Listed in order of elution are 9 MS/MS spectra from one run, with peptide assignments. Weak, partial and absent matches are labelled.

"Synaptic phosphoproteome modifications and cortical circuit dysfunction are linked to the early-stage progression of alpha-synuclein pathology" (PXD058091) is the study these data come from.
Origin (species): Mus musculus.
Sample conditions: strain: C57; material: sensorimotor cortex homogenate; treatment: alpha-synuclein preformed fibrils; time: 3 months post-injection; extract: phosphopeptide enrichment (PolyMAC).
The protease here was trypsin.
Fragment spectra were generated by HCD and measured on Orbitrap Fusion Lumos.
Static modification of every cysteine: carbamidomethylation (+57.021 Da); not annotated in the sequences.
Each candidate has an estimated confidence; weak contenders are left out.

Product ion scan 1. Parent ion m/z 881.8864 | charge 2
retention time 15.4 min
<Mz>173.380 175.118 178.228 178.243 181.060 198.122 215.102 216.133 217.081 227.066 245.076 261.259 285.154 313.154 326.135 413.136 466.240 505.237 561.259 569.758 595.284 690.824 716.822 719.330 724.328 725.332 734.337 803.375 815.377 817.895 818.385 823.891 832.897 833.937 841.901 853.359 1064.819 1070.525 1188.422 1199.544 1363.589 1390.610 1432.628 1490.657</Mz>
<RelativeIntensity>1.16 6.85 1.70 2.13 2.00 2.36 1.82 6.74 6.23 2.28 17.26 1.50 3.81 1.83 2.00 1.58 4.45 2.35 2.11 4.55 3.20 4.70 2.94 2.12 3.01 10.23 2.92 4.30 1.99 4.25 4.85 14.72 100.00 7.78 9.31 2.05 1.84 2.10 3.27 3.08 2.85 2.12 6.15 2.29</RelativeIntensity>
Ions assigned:
- 175.118: y1+
- 198.122: b2-H2O+
- 216.133: b2+
- 285.154: b3-H3PO4+
- 466.240: y3+
- 505.237: y7++
- 569.758: y8++
- 595.284: y4+
- 690.824: y10++
- 724.328: y5+
- 725.332: y11-H3PO4++
- 832.897: parent-H3PO4++
- 853.359: y6+
- 1199.544: b10-H3PO4+
- 1490.657: b12-H3PO4+
Call: SKS(+79.97)IEEREEEYQR
Assignment confidence: fairly high
Precursor error: +0.7 ppm | Intensity explained: 58% | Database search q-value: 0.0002

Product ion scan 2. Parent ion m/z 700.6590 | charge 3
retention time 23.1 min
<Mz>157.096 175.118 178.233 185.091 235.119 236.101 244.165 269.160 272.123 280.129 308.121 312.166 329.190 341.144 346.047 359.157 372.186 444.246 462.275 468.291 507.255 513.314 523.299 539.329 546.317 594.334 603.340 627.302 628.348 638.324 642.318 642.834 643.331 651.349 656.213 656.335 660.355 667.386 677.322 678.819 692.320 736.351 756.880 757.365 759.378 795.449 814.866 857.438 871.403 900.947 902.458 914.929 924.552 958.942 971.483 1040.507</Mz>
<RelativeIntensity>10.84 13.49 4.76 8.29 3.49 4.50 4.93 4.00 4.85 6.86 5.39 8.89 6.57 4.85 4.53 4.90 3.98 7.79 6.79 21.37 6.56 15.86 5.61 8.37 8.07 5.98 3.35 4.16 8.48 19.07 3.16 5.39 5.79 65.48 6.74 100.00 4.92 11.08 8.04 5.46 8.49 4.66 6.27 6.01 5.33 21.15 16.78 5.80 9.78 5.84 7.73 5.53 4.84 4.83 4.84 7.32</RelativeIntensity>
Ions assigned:
- 157.096: a2+
- 175.118: y1+
- 185.091: b2+
- 272.123: b3+
- 341.144: b4-H2O+
- 359.157: b4+
- 677.322: y7+
- 678.819: y13++
- 814.866: y16++
- 871.403: y17++
- 902.458: y9+
- 914.929: y18++
- 971.483: y10-H3PO4+
Call: SPSSLSANVTSS(+79.97)PKGSPSSSR
Assignment confidence: medium
Could also be: SPSSLSANVTS(+79.97)SPKGSPSSSR (very low)
The fragments leave the site open.

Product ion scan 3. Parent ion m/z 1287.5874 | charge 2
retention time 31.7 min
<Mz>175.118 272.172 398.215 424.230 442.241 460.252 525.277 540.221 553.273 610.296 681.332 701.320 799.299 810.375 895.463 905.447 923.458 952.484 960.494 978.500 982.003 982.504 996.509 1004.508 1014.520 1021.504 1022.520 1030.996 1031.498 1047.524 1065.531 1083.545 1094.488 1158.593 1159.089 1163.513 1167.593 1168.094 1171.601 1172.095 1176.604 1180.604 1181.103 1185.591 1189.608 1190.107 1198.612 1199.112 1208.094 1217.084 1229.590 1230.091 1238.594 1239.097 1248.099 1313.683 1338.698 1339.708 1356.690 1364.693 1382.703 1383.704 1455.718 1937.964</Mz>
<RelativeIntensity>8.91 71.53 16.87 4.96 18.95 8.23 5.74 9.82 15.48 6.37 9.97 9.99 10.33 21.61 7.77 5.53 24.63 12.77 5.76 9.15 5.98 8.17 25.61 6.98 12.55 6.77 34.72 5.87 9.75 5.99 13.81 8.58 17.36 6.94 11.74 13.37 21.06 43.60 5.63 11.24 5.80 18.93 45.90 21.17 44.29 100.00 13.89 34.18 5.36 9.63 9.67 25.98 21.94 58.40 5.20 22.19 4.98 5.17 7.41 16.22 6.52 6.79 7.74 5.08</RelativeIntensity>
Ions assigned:
- 175.118: y1+
- 272.172: y2+
- 442.241: y4-H3PO4+
- 525.277: a5+
- 540.221: y4+
- 553.273: b5+
- 610.296: b6+
- 681.332: b7+
- 701.320: y7-H3PO4+
- 799.299: y7+
- 810.375: b8+
- 895.463: a9+
- 905.447: b9-H2O+
- 923.458: b9+
- 996.509: y10-H3PO4+
- 1004.508: b10-H2O+
- 1022.520: b10+
- 1030.996: y19-H3PO4++
- 1031.498: y19-H3PO4++ isotope
- 1094.488: y10+
- 1163.513: y11-H3PO4+
- 1185.591: b11+
- 1238.594: parent-H3PO4++
- 1239.097: parent-H3PO4++ isotope
- 1313.683: b12+
- 1382.703: b13-H3PO4+
- 1383.704: b13-H3PO4+ isotope
Call: AKTDHGAEIVYKS(+79.97)PVVSGDTS(+79.97)PR
Assignment confidence: fairly high
Precursor error: +1.5 ppm | Intensity explained: 45%

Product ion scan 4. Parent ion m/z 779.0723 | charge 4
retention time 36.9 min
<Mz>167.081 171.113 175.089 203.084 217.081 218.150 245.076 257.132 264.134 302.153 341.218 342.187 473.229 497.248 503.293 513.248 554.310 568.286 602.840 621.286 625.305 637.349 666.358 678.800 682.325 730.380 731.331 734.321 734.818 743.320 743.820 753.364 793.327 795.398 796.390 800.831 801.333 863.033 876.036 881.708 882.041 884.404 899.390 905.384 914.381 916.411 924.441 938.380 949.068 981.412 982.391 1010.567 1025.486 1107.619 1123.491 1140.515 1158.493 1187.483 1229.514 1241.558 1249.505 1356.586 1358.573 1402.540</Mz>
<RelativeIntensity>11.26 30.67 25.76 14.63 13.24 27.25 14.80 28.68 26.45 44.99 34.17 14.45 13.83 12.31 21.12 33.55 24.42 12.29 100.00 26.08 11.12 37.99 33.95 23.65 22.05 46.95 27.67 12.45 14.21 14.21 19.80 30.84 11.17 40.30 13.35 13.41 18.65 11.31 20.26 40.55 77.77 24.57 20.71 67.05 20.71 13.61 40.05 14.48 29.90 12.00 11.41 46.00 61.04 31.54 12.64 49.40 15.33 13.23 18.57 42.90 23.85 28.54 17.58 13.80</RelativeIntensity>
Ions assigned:
- 171.113: b2+
- 218.150: y2+
- 302.153: b3+
- 342.187: AGGR internal
- 503.293: y4+
- 513.248: y8++
- 621.286: y10++
- 666.358: y5+
- 678.800: y11++
- 734.321: y12-H2O++
- 734.818: y12-H2O++ isotope
- 743.320: y12++
- 743.820: y12++ isotope
- 795.398: y6+
- 800.831: y13++
- 801.333: y13++ isotope
- 924.441: y7+
- 1025.486: y8+
- 1123.491: y9-NH3+
- 1140.515: y9+
- 1241.558: y10+
- 1356.586: y11+
Call: GLMAGGRPEGQYS(+79.97)EDEDTDTEEYREAK
Assignment confidence: medium
Could also be: GLMAGGRPEGQY(+79.97)SEDEDTDTEEYREAK (very low)
The fragments leave the site open.

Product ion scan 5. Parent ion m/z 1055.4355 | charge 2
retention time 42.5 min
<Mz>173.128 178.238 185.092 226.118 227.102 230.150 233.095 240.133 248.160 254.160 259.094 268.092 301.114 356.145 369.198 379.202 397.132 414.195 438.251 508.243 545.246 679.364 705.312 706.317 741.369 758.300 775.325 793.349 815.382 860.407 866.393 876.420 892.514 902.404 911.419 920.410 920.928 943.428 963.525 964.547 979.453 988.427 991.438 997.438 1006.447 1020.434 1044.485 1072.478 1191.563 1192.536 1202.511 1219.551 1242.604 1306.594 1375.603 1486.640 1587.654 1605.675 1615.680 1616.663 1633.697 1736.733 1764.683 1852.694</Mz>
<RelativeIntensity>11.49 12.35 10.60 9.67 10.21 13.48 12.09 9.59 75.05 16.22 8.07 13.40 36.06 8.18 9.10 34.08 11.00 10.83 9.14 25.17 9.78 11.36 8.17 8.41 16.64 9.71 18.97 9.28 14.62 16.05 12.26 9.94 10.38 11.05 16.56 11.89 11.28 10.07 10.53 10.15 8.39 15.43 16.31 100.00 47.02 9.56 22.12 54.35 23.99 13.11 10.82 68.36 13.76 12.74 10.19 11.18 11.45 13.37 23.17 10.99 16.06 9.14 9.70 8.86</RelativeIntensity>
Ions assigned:
- 230.150: y2-H2O+
- 233.095: MT internal
- 248.160: y2+
- 259.094: EE internal
- 301.114: b3+
- 379.202: y3+
- 414.195: b4+
- 508.243: y4+
- 545.246: b5+
- 706.317: y6-H3PO4+
- 793.349: y7-H3PO4+
- 815.382: b7+
- 920.410: y15-H3PO4++
- 943.428: b8+
- 1006.447: parent-H3PO4++
- 1044.485: a9+
- 1072.478: b9+
- 1191.563: a10+
- 1202.511: b10-NH3+
- 1219.551: b10+
- 1306.594: b11+
- 1375.603: b12-H3PO4+
- 1633.697: b14-H3PO4+
Call: GDQLMNRQEFSS(+79.97)EEMTK
Assignment confidence: fairly high
Precursor error: +1.0 ppm | Intensity explained: 48% | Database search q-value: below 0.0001

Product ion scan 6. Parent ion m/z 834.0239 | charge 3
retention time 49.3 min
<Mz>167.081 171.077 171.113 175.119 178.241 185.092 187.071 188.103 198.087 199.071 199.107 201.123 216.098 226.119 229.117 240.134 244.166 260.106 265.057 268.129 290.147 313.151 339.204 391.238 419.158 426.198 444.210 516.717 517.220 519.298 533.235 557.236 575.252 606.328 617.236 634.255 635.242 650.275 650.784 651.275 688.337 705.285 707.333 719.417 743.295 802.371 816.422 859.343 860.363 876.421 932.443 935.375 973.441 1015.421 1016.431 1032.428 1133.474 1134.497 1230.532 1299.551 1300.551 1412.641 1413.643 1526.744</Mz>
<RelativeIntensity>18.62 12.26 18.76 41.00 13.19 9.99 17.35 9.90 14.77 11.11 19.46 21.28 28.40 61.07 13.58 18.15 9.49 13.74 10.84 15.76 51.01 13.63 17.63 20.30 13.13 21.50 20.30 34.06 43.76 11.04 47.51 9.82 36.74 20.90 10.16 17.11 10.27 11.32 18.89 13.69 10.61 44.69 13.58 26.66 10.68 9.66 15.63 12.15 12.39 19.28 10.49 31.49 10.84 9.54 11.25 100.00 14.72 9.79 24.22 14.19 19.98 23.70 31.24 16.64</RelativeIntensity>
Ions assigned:
- 167.081: SP-H2O internal
- 171.113: PT-CO internal
- 175.119: y1+
- 185.092: SP internal
- 187.071: GE internal
- 188.103: a2+
- 198.087: b2-H2O+
- 199.071: b2-NH3+
- 199.107: PT internal
- 216.098: b2+
- 226.119: PQ internal
- 265.057: S(+79.97)P internal
- 290.147: y2+
- 313.151: SPQ internal
- 339.204: PQL internal
- 419.158: b4-NH3+
- 516.717: y9++
- 517.220: y9++ isotope
- 533.235: y4+
- 634.255: b6-H2O+
- 635.242: b6-NH3+
- 650.275: y12-H3PO4++
- 705.285: y6+
- 935.375: y8+
- 973.441: b9-NH3+
- 1032.428: y9+
- 1133.474: y10+
- 1230.532: y11+
- 1299.551: y12-H3PO4+
- 1300.551: y12-H3PO4+ isotope
- 1412.641: y13-H3PO4+
- 1413.643: y13-H3PO4+ isotope
Call: QSYGESPQLLS(+79.97)PTPTEGDQDDR
Assignment confidence: high
Precursor error: +2.4 ppm | Intensity explained: 63%

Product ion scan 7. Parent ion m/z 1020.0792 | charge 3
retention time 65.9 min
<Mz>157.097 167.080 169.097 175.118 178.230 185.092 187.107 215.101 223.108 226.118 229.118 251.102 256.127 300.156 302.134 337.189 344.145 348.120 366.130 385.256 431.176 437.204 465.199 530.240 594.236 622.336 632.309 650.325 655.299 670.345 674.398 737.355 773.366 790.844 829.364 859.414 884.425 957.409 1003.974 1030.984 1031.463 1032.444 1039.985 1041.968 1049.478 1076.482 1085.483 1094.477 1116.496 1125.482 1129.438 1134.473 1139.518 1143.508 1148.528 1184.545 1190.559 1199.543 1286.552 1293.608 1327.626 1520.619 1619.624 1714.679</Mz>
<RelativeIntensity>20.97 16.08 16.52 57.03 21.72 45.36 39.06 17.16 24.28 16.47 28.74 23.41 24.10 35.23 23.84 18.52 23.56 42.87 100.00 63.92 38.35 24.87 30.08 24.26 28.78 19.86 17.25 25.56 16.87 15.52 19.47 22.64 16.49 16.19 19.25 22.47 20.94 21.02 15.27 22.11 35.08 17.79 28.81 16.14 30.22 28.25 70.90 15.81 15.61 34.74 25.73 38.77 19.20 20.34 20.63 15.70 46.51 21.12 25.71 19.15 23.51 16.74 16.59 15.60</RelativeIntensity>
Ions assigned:
- 175.118: y1+
- 223.108: a2+
- 251.102: b2+
- 256.127: PAS internal
- 302.134: SDV internal
- 344.145: DVE internal
- 348.120: b3-H2O+
- 366.130: b3+
- 385.256: y3+
- 431.176: SDVE internal
- 437.204: a4+
- 465.199: b4+
- 594.236: b5+
- 632.309: y5+
- 773.366: y7-NH3+
- 859.414: y8-H3PO4+
- 1031.463: y10-H3PO4+
- 1129.438: y10+
- 1134.473: y22-H3PO4++
- 1148.528: b11+
Call: YSDVEVPASVTGHSFAS(+79.97)DGDS(+79.97)GTCSPLR
Assignment confidence: very low
Could also be: YSDVEVPASVTGHSFAS(+79.97)DGDSGTCS(+79.97)PLR (very low); YSDVEVPASVTGHSFAS(+79.97)DGDSGT(+79.97)CSPLR (very low); YSDVEVPASVTGHS(+79.97)FASDGDS(+79.97)GTCSPLR (very low)
The fragments leave the site open.

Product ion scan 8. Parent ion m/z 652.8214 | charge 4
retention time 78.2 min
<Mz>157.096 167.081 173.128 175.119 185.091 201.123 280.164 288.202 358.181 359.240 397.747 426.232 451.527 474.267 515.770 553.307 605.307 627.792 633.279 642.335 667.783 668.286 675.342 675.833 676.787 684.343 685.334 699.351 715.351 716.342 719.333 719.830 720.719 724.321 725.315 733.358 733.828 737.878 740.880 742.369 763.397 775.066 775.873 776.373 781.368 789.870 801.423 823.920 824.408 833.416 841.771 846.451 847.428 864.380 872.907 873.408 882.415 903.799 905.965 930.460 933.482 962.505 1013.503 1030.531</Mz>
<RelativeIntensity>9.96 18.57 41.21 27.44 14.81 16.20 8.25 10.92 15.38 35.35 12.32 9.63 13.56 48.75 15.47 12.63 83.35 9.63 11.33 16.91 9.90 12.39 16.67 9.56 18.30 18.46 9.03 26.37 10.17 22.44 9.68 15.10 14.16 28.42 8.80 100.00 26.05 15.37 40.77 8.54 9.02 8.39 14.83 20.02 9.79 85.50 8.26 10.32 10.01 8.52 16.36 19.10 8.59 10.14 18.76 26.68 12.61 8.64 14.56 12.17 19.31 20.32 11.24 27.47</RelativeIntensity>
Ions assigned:
- 157.096: PS-CO internal
- 167.081: PS-H2O internal
- 173.128: SL-CO internal
- 175.119: y1+
- 185.091: PS internal
- 201.123: SL internal
- 288.202: y2+
- 358.181: y6-H2O++
- 359.240: y3+
- 426.232: PSLQ internal
- 451.527: b12+++
- 474.267: y4+
- 515.770: y9++
- 605.307: y5+
- 627.792: b12-H3PO4++
- 667.783: b12-H2O++
- 668.286: b12-H2O++ isotope
- 676.787: b12++
- 684.343: b13-H3PO4++
- 699.351: b7-H3PO4+
- 715.351: y6-H2O+
- 716.342: y6-NH3+
- 724.321: b13-H2O++
- 733.358: y6+
- 740.880: b14-H3PO4++
- 789.870: b14++
- 846.451: y7+
- 872.907: b16-H2O++
- 873.408: b16-NH3++
- 933.482: y8+
- 1013.503: y9-NH3+
- 1030.531: y9+
Call: KGDKSNS(+79.97)PAHYSLLPSLQMDALR
Assignment confidence: medium
Could also be: KGDKS(+79.97)NSPAHYSLLPSLQMDALR (very low)
The fragments leave the site open.

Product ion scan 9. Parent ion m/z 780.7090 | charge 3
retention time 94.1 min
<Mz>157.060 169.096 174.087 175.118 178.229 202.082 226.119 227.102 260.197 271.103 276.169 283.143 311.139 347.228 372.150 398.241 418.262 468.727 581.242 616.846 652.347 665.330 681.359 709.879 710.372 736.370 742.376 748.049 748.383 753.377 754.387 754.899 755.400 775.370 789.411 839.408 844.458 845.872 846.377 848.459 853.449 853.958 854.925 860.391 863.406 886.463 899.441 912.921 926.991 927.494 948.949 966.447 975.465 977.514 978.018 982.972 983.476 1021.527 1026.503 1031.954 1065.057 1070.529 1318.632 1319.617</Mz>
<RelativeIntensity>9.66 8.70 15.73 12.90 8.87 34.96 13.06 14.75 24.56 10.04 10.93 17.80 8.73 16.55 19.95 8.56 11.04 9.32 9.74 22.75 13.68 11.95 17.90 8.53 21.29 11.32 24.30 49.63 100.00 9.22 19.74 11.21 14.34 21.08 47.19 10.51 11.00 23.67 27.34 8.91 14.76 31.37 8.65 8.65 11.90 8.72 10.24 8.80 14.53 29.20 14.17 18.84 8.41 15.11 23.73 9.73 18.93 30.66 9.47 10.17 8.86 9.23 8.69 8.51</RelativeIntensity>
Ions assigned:
- 174.087: a2+
- 202.082: b2+
- 260.197: y2+
- 271.103: b3-H2O+
- 347.228: y3+
- 372.150: b4-H2O+
- 418.262: y4+
- 616.846: y11++
- 665.330: b6+
- 681.359: y12++
- 748.049: parent-H3PO4+++
- 748.383: parent-H3PO4+++ isotope
- 754.899: y13++
- 755.400: y13++ isotope
- 789.411: y14-H3PO4++
- 848.459: y8+
- 853.449: y15-H3PO4++
- 863.406: b15-H3PO4++
- 926.991: y16-H3PO4++
- 927.494: y16-H3PO4++ isotope
- 977.514: y17-H3PO4++
- 978.018: y17-H3PO4++ isotope
- 1026.503: y17++
- 1031.954: b18-H2O++
Call: NSSTFKS(+79.97)FEERVETTVASLK
Assignment confidence: high
Precursor error: +0.2 ppm | Intensity explained: 50% | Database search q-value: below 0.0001